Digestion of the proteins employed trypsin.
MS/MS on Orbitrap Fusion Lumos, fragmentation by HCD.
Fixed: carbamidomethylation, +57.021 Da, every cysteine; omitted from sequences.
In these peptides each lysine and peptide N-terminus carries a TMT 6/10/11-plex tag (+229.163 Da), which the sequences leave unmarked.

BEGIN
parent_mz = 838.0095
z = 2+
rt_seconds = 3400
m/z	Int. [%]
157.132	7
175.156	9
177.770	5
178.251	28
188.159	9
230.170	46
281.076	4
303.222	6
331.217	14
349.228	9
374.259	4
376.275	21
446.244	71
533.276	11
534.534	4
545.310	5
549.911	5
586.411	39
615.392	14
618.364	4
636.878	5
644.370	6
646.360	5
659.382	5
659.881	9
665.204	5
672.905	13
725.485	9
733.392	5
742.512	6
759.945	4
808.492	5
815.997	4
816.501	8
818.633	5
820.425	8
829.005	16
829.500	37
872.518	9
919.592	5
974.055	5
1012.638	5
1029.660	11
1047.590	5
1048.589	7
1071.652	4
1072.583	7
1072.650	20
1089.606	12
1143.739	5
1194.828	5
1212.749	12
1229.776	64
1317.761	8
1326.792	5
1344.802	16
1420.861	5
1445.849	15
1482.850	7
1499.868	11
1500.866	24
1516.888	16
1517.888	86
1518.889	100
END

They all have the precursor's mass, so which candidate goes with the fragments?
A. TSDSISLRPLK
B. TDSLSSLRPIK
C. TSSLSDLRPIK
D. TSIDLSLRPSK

The answer is B, TDSLSSLRPIK.

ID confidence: 99%
Fragment assignments: {"230.17": "tag ion", "303.22": "a_1", "331.22": "b_1", "376.28": "y_1", "446.24": "b_2", "533.28": "b_3", "545.31": "b_8++", "586.41": "y_3", "615.39": "y_9++", "618.36": "a_4", "646.36": "b_4", "672.91": "y_10++", "725.49": "y_4-NH3", "733.39": "b_5", "742.51": "y_4", "820.43": "b_6", "829.01": "prec-H2O++", "829.50": "prec-NH3++", "1012.64": "y_7-NH3", "1029.66": "y_7", "1072.58": "b_8-NH3", "1089.61": "b_8", "1212.75": "y_9-NH3", "1229.78": "y_9", "1326.79": "y_10-H2O", "1344.80": "y_10"}